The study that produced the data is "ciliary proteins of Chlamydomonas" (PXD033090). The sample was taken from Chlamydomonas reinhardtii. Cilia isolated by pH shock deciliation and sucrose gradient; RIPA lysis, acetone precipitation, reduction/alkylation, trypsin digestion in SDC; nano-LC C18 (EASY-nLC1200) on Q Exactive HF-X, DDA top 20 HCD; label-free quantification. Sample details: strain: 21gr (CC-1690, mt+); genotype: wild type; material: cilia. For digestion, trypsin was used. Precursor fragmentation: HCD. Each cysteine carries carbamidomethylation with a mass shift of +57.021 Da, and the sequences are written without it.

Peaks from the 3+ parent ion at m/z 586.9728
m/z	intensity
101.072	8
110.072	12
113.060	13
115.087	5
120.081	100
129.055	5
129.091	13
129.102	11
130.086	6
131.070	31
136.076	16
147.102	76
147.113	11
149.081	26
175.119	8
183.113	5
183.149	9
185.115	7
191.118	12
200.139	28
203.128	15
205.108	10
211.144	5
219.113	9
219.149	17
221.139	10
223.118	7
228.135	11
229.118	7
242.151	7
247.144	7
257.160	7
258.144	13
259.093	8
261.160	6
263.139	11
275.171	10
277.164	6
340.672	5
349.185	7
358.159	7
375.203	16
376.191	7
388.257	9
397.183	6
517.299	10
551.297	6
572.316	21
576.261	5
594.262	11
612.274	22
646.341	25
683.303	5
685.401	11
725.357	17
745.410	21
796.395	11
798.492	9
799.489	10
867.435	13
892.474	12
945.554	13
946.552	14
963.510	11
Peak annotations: 101.072 [immonium Q], 110.072 [immonium H], 120.081 [immonium F], 129.102 [y1-H2O], 130.086 [y1-NH3], 147.113 [y1], 257.160 [y2-H2O], 258.144 [y2-NH3], 275.171 [y2], 358.159 [int. VEE], 388.257 [y3], 397.183 [b4], 517.299 [y4], 594.262 [b6-H2O], 612.274 [b6], 646.341 [y5], 725.357 [b7], 745.410 [y6], 796.395 [b8], 867.435 [b9], 892.474 [y7], 963.510 [y8]
Ranking: {"ASHTSQLAAFVEELQK": "99%"}
Mods: none | Molecular formula: C77H123N21O26 | Mass error: +1.0 ppm | Share of listed intensity explained: 40% | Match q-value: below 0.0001 | Neutral mass: 1757.897 Da | Residues the ladder does not order: A1-T4, S5-Q6